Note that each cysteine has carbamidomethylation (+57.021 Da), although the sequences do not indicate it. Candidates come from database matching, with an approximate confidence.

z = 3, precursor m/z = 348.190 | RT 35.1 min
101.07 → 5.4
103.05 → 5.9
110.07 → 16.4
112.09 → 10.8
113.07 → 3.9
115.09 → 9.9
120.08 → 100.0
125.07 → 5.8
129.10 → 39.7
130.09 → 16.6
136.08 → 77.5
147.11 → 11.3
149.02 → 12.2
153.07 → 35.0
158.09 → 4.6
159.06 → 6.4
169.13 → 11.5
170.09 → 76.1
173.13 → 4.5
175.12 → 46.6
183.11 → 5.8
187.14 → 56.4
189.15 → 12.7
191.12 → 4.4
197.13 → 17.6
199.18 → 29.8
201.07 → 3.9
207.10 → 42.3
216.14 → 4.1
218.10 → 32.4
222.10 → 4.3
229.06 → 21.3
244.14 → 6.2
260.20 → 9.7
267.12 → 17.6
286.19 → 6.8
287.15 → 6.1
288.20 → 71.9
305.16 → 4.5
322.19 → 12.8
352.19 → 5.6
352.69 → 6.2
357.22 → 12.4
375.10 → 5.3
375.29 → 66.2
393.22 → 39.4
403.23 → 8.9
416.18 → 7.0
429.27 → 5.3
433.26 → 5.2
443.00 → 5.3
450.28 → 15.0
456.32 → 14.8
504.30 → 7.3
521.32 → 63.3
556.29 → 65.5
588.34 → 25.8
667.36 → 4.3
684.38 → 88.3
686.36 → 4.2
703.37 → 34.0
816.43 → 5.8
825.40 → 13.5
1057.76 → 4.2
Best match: KINMYAFR
Estimated probability: 55%
Next best: INMYAFRK (prob. 40%)
Observed mass: 1041.548 Da
Peaks accounted for (best match):
112.09,R-NH3 immonium
120.08,F immonium
136.08,Y immonium
158.09,y(1)-NH3
175.12,y(1)
244.14,b(4) 2+
305.16,y(2)-NH3
322.19,y(2)
393.22,y(3)
556.29,y(4)

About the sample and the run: The digest was prepared with trypsin. Spectra were acquired on Q Exactive.